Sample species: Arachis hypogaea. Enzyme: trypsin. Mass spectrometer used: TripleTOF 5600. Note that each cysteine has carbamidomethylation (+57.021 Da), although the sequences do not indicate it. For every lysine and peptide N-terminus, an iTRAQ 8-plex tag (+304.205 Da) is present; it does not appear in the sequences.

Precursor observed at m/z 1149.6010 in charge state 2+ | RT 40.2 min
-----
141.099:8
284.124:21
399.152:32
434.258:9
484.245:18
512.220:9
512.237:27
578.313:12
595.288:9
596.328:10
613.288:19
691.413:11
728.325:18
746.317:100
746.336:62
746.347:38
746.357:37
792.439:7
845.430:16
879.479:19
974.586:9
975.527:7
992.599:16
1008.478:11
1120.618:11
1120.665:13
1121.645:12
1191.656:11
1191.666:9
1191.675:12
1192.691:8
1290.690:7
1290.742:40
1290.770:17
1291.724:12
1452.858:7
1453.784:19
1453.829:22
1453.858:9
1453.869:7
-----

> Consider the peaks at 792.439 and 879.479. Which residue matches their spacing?
The distance between the peaks is 87.040, which fits the residue mass of serine (S), 87.032.

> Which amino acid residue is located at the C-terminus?
Residue: aspartate (D).

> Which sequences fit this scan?
* EGSITSIQAVYVPADDLTD, confident, 99%

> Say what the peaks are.
284.124 int(PAD), 399.152 int(PADD), 434.258 b1, 512.237 int(PADDL), 578.313 b3, 613.288 int(PADDLT), 746.317 y7, 792.439 b5, 879.479 b6, 1120.618 b8, 1191.656 b9, 1290.742 b10, 1453.784 b11